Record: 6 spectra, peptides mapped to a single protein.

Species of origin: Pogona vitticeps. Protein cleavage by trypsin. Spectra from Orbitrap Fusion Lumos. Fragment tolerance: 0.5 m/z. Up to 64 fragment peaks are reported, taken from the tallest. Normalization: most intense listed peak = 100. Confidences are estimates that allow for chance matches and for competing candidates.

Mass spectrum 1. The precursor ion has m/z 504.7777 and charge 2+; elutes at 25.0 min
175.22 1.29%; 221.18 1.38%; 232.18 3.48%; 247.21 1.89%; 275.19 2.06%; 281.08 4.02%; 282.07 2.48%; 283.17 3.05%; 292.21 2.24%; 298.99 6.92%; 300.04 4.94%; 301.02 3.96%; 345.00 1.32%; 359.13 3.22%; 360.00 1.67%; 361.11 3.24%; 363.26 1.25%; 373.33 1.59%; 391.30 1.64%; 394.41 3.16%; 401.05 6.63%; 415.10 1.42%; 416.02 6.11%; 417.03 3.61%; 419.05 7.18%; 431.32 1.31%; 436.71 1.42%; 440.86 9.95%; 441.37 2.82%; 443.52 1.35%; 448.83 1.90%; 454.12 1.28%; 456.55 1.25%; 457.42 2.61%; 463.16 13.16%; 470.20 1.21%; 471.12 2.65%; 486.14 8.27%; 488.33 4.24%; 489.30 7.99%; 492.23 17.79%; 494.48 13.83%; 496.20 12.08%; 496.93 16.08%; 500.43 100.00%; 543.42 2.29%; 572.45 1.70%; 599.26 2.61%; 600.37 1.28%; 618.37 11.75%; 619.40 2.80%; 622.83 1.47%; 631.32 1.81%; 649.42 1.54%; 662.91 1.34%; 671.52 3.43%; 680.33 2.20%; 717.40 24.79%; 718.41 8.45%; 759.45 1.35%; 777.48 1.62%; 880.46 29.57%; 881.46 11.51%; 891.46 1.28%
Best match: KYVEKEGR
Chance of being right: 0.99
Fragment annotation: y7 (880.46), y6 (717.40), a4 (492.23), y5 (618.37), y7+i (881.46), y7(2+) (440.86), y6+i (718.41), y4 (489.30), y2 (232.18), y3 (361.11), y5+i (619.40), b2 (292.21), b2-NH3 (275.19)

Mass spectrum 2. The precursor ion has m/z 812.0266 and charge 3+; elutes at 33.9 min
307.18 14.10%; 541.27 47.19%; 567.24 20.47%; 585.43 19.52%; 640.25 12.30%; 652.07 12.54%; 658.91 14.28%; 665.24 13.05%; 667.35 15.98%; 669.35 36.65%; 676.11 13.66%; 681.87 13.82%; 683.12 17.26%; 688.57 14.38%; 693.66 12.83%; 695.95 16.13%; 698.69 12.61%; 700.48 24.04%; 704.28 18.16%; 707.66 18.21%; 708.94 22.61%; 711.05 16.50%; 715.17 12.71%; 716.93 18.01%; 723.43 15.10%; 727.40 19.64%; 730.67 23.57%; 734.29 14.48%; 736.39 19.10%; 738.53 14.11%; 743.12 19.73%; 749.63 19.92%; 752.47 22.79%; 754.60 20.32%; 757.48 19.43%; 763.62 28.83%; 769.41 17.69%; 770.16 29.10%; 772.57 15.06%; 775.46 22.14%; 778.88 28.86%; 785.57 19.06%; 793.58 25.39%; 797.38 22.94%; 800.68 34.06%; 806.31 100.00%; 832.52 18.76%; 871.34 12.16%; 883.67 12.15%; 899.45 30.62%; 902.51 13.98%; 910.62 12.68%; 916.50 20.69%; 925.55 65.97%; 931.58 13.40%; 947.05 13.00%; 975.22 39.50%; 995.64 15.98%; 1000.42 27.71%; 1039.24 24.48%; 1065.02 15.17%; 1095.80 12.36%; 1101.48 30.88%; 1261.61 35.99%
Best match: ENNKVWC[Carbamidomethyl]NKC[Carbamidomethyl]TTTEGAPHC[Carbamidomethyl]K
Chance of being right: 0.99
Fragment annotation: precursor-H2O(3+) (806.31), y15(2+) (925.55), y4 (541.27), y16(2+) (975.22), y6 (669.35), y11 (1261.61), y10 (1101.48), y8 (899.45), y9 (1000.42), y17(2+) (1039.24), y13(2+) (752.47), b11-H2O(2+) (708.94), b5 (585.43), y14(2+) (832.52), b10(2+) (667.35), y2 (307.18), b14(2+) (883.67)

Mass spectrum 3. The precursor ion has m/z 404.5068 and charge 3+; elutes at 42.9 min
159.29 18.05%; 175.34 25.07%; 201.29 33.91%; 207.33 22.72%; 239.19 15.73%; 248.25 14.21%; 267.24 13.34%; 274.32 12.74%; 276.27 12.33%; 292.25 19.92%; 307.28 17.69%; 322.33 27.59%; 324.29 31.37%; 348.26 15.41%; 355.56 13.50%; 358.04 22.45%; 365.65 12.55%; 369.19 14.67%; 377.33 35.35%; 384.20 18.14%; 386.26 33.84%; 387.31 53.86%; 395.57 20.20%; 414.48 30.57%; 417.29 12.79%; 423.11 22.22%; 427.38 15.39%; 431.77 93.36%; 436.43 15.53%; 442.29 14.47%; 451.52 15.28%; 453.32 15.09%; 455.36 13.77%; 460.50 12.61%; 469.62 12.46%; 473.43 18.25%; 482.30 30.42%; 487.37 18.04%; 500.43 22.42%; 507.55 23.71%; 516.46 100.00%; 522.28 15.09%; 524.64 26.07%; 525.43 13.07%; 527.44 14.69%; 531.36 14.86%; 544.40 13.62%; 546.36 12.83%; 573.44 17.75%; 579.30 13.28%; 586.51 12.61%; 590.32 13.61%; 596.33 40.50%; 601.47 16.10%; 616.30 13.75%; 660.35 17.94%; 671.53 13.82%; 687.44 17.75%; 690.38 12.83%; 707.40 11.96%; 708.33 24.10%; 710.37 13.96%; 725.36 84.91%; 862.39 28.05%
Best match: YWHENC[Carbamidomethyl]FR
Chance of being right: 0.99
Fragment annotation: y6(2+) (431.77), y5 (725.36), y4 (596.33), y3 (482.30), y6 (862.39), y2 (322.33), imm. W (159.29), b3 (487.37), b4 (616.30), b5(2+) (365.65)

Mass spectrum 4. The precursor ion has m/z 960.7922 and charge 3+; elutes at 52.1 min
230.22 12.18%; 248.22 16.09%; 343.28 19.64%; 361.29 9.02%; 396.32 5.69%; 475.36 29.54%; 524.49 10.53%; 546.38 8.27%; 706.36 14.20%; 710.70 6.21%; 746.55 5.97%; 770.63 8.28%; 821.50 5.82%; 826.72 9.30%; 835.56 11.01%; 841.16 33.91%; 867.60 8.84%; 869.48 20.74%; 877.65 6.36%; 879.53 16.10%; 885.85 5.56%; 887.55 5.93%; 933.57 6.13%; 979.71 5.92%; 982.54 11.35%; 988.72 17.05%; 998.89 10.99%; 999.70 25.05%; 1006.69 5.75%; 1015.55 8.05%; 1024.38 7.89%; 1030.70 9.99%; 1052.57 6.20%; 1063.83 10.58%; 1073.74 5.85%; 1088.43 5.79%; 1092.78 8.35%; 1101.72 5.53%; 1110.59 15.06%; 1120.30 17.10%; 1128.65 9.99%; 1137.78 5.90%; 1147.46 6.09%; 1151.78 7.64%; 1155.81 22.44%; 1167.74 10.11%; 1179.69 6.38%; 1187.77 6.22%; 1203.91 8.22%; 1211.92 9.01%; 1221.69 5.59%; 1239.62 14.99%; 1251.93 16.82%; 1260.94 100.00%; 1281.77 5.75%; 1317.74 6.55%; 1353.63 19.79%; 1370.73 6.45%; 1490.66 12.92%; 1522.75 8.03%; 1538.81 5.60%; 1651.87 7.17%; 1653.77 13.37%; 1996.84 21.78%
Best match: C[Carbamidomethyl]SIPLANKPFVYHNEQIYC[Carbamidomethyl]APC[Carbamidomethyl]AK
Chance of being right: 0.99
Fragment annotation: y21(2+) (1260.94), y21(3+) (841.16), y4 (475.36), y19(2+) (1155.81), y16 (1996.84), y7 (869.48), y11 (1353.63), b3-H2O (343.28), y18(2+) (1120.30), y21-H2O(2+) or b21(2+) (1251.93), b2 (248.22), y9 (1110.59), y10 (1239.62), y6 (706.36), y13 (1653.77), y12 (1490.66), y8 (982.54), y16(2+) (998.89), b10 (1128.65), b3 (361.29), y20(2+) (1211.92), b8-NH3 (867.60), y5 (546.38), b20(2+) (1203.91), b14(2+) (821.50), b18(2+) (1088.43), b17(2+) (1006.69), y10-H2O (1221.69), b15(2+) (885.85)

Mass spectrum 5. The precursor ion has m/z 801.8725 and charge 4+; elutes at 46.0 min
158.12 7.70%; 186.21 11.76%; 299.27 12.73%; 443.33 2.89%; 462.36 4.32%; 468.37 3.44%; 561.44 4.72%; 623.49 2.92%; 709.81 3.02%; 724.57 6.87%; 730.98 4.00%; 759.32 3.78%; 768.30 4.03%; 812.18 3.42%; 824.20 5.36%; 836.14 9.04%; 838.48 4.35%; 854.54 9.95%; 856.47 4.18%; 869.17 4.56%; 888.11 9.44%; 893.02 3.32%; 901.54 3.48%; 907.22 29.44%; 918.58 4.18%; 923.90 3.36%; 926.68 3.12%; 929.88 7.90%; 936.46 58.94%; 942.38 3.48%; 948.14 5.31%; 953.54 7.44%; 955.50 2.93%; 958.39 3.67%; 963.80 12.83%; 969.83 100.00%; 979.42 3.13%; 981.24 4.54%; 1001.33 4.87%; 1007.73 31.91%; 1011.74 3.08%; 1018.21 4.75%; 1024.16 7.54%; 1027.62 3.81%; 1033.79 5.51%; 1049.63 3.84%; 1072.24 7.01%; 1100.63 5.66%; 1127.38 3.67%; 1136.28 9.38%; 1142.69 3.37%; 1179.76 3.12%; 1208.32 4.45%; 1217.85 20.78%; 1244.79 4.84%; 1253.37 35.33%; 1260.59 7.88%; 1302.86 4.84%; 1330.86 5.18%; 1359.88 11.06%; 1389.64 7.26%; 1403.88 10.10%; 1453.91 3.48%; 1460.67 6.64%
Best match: NAITSGGVAYQERPYHAEC[Carbamidomethyl]FVC[Carbamidomethyl]ATC[Carbamidomethyl]SKK
Chance of being right: 0.99
Fragment annotation: y25(3+) (969.83), y20(2+) (1253.37), y16(2+) (1007.73), y23(3+) (907.22), y19(2+) (1217.85), b3 (299.27), b2 (186.21), y23(2+) (1359.88), y7 (854.54), y22(3+) (888.11), y18(2+) (1136.28), y20(3+) (836.14), y10 (1260.59), a2 (158.12), y8 (953.54), y11 (1389.64), y17(2+) (1072.24), y12 (1460.67), y9 (1100.63), y21(2+) (1302.86), y12(2+) (730.98), y25(2+) (1453.91), y5 (623.49)

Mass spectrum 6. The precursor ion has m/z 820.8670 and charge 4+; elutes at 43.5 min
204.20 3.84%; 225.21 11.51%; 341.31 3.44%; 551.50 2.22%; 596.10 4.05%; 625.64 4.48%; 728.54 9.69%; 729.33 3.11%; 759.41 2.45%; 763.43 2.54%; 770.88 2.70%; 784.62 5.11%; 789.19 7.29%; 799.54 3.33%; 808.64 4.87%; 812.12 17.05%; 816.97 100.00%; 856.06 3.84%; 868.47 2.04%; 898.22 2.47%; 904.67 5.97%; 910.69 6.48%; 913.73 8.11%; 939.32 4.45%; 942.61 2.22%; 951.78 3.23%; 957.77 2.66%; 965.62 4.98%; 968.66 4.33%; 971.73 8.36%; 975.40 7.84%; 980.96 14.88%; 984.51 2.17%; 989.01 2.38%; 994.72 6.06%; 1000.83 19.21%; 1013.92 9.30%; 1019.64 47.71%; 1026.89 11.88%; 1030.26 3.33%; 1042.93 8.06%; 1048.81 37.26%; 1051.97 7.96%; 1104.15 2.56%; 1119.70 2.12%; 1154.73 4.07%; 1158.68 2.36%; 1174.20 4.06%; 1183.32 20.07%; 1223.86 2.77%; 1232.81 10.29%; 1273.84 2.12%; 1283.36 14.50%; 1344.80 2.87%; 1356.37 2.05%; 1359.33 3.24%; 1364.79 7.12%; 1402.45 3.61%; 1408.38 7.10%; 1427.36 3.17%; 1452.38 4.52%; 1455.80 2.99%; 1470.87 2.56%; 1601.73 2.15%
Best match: HSGPSSYTVGTMSDRFDC[Carbamidomethyl]HYC[Carbamidomethyl]RQPLHGK
Chance of being right: 0.99
Fragment annotation: y26(3+) (1019.64), y27(3+) (1048.81), y19(2+) (1183.32), y25(3+) (1000.83), b25(3+) (980.96), y21(2+) (1283.36), b26(3+) (1026.89), b2 (225.21), y20(2+) (1232.81), y11(2+) (728.54), y26-NH3(3+) or y26-H2O(3+) (1013.92), b17(2+) (913.73), y27-NH3(3+) or y27-H2O(3+) (1042.93), y22(2+) (1364.79), y23(2+) (1408.38), y18(2+) (1154.73), y2 (204.20), y3 (341.31), y11 (1455.80), b25(2+) (1470.87), y17(2+) (1104.15), y9 (1158.68), y5 (551.50)

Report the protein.
Four and a half LIM domains protein 1 (FHL1, A0A6J0V5X6).

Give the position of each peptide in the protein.
HSGPSSYTVGTMSDRFDCHYCRQPLHGK (6-33), KYVEKEGR (34-41), YWHENCFR (76-83), ENNKVWCNKCTTTEGAPHCK (100-119), NAITSGGVAYQERPYHAECFVCATCSKK (184-211), CSIPLANKPFVYHNEQIYCAPCAK (272-295).

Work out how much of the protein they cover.
Coverage by residue: 116 of 297 (39%).